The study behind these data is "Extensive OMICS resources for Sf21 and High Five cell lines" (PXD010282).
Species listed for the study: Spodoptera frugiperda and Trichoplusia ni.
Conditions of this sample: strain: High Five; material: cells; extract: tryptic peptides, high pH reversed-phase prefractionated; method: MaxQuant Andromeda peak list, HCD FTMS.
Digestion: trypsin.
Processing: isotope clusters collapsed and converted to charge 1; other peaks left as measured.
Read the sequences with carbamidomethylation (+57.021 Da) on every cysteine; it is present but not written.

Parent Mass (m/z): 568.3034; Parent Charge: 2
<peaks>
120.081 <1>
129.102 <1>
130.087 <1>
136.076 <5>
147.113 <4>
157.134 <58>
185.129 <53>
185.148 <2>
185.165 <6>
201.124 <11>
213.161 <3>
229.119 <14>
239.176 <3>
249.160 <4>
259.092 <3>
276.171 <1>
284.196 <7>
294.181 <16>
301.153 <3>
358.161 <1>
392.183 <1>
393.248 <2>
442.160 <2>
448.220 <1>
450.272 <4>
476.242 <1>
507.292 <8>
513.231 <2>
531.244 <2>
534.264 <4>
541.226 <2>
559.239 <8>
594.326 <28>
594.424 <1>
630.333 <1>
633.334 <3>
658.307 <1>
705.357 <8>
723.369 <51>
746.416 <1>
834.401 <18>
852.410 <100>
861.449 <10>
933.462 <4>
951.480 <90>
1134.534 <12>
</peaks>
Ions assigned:
- 147.113: y1 +K
- 294.181: y2 +F
- 393.248: y3 +V
- 450.272: y4 +G
- 507.292: y5 +G
- 594.326: y6 +S
- 723.369: y7 +E
- 852.410: y8 +E
- 951.480: y9 +V
- 476.242: y9(2+)
- 185.129: b2 +AL
- 284.196: b3 +V
- 129.102: y1-18
- 130.087: y1-17
- 276.171: y2-18
- 705.357: y7-18
- 834.401: y8-18
- 933.462: y9-18
- 157.134: a2
- 185.165: int. LV-28
- 201.124: int. VE-28
- 213.161: int. LV
- 229.119: int. VE
- 259.092: int. EE
- 301.153: int. SGGV
- 358.161: int. VEE
- 120.081: F immonium
Interpretation: ALVEESGGVFK
Chance of being right: 0.99
PTMs: none | Molecular formula: C51H82N12O17 | Calculated monoisotopic mass: 1134.5921 Da | Error: +0.1 ppm | Intensity explained: 88% | Backbone bonds with an ion: 9 of 10 | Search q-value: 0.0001 | From protein: Leucine-rich PPR motif-containing protein, mitochondrial (LOC113497831, A0A7E5VYJ3) | Location: 1295-1305 | Neutral mass: 1134.592 Da | Residues whose order the peaks leave open: A1-L2